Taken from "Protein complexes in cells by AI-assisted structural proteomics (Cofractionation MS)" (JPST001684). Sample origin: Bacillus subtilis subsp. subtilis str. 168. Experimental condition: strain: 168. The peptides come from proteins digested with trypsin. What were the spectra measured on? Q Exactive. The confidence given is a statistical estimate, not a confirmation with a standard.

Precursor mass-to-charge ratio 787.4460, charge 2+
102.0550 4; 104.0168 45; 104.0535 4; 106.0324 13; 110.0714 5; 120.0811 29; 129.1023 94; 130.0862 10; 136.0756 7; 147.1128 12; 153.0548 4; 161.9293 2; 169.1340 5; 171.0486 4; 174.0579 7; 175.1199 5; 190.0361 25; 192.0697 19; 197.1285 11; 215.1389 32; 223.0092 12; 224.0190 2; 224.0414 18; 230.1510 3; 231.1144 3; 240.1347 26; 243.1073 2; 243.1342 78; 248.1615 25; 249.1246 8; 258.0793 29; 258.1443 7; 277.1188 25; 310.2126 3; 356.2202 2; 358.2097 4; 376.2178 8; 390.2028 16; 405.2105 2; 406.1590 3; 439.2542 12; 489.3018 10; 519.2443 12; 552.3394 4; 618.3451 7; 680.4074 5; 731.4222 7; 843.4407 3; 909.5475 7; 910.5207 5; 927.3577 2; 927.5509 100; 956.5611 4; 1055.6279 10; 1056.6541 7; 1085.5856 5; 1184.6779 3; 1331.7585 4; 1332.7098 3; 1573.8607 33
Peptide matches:
- LEFEKPVIELQTK | confident, 99%
Modified residues: none; Precursor error: +0.7 ppm; Explained intensity: 68%; Protein match: Acetyl-coenzyme A carboxylase carboxyl transferase subunit alpha (accA, O34847); Location: 5-17; Measured neutral mass: 1572.877 Da; Residues whose order the peaks leave open: L1-E2, P6-V7
Fragment annotation:
  147.11 y1
  248.16 y2
  376.22 y3
  489.30 y4
  618.35 y5
  731.42 y6
  927.55 y8
  1184.68 y10
  1331.76 y11
  243.13 b2
  390.20 b3
  519.24 b4
  1085.59 b9
  129.10 y1-H2O
  130.09 y1-NH3
  230.15 y2-H2O
  358.21 y3-H2O
  909.55 y8-H2O
  910.52 y8-NH3
  215.14 a2
  169.13 internal-PV-CO
  197.13 internal-PV
  240.13 internal-EK-H2O
  249.12 internal-EF-CO
  258.14 internal-EK
  277.12 internal-EF
  310.21 internal-PVI
  356.22 internal-IEL
  405.21 internal-FEK
  406.16 internal-EFE
  439.25 internal-PVIE
  552.34 internal-PVIEL
  102.06 immonium E
  120.08 immonium F